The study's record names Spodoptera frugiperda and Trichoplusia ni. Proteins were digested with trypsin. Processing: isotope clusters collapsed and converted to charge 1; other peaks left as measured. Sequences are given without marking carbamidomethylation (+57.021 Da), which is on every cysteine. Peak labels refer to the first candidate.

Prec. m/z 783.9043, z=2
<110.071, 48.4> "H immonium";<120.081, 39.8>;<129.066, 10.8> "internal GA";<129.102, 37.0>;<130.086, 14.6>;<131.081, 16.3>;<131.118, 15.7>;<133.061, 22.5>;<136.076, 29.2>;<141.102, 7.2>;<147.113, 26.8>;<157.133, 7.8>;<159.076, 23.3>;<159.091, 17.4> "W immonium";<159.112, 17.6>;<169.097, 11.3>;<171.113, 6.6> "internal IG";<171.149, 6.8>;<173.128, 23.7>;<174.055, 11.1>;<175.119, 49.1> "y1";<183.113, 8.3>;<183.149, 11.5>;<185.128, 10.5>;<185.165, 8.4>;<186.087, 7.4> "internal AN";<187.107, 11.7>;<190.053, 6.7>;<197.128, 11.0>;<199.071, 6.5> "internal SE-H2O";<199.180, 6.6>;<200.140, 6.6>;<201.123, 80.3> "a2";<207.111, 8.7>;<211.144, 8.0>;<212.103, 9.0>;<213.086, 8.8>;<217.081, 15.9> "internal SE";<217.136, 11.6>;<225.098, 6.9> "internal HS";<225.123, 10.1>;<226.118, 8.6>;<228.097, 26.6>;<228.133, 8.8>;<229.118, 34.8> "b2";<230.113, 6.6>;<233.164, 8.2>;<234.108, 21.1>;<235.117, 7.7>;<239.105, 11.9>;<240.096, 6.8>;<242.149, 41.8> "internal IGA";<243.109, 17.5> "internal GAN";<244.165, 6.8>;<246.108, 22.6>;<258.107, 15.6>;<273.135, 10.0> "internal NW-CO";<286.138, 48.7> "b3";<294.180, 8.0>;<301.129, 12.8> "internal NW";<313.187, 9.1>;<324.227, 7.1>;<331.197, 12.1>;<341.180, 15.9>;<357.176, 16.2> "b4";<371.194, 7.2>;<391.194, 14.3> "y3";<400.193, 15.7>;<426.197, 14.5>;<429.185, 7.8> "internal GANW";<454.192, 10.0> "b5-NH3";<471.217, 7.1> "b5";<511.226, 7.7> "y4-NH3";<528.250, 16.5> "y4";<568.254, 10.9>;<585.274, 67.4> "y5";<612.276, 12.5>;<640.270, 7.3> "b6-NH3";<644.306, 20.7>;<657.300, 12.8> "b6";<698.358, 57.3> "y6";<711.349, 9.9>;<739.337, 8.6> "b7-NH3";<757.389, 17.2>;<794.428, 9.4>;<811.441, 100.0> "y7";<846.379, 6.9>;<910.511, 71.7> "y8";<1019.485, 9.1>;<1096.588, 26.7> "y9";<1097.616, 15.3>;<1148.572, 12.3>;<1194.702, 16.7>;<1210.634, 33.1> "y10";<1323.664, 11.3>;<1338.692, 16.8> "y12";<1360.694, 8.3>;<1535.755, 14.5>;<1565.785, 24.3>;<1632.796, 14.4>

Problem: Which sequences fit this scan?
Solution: DIGANWVILGHSER
Conf.: 99%
Not ruled out: none

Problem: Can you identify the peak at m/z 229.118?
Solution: The ion observed at m/z 229.118 is b2. It represents the first 2 residues (DI), charge 1+.

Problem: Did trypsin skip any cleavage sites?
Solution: The peptide contains none.

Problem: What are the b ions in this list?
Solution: b2, b3, b4, b5 and b6.